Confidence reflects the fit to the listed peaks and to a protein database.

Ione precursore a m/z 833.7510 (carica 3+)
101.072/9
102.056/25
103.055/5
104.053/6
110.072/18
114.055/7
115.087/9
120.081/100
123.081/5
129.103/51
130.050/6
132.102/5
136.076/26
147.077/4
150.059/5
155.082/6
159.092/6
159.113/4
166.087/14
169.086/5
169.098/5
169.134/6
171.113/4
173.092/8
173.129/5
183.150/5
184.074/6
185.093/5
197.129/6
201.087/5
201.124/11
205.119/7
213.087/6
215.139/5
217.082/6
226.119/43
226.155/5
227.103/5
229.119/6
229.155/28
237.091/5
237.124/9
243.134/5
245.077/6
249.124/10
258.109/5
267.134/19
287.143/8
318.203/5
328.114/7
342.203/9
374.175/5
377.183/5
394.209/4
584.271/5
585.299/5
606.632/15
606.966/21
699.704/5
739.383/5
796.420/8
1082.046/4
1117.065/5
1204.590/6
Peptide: VSNSVKEIM(ox)AEIYKNGPVEGAFT (60%)
Fragment annotation: 267.134 y2 | 1204.590 b11 | 1117.065 b21 2+ | 102.056 y1-H2O | 249.124 y2-H2O | 377.183 y4-H2O | 739.383 y14-H2O 2+ | 169.098 b2-H2O | 796.420 b14-NH3 2+ | 159.113 a2 | 258.109 int EGA | 104.053 M immonium | 120.081 F immonium | 136.076 Y immonium

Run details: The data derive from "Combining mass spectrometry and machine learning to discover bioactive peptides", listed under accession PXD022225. Source organism: Mus musculus. Experimental condition: material: brain; strain: C57BL/KS; genotype: Lepr db/+; health: lean control; time: age 15 weeks. Protease digestion: not performed. Note that fragmentation was by HCD.